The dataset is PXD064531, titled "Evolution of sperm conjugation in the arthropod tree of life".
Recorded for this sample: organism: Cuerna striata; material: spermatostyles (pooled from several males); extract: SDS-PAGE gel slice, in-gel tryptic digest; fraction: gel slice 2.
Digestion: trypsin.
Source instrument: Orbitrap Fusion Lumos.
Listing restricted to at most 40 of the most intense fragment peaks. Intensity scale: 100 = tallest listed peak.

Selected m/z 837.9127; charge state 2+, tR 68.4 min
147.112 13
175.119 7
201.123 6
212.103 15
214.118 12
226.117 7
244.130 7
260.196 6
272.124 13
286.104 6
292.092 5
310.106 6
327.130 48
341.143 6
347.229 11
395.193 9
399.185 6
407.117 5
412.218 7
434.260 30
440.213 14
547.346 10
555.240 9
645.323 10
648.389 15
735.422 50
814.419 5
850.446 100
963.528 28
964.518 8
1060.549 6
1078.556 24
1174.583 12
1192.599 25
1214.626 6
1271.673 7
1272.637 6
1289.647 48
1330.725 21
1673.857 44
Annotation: 147.112 is y(1) | 260.196 is y(2) | 347.229 is y(3) | 434.260 is y(4) | 547.346 is y(5) | 648.389 is y(6) | 735.422 is y(7) | 850.446 is y(8) | 963.528 is y(9) | 1078.556 is y(10) | 1192.599 is y(11) | 1289.647 is y(12) | 645.323 is y(12)^2 | 272.124 is b(3) | 1060.549 is y(10)-18 | 1174.583 is y(11)-18 | 1272.637 is y(12)-17 | 244.130 is a(3) | 201.123 is internal-IS | 212.103 is internal-NP | 214.118 is internal-VN | 327.130 is internal-PND | 440.213 is internal-PNDI | 555.240 is internal-PNDIN(deam)
Match: GDVNPNDIN(deam)STISSIK
Reliability: confident
Calculated mass: 1673.8108 Da | Error: +0.0 ppm | Share of listed intensity explained: 77% | Backbone bonds with an ion: 13 of 15 | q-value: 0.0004 | Measured neutral mass: 1673.811 Da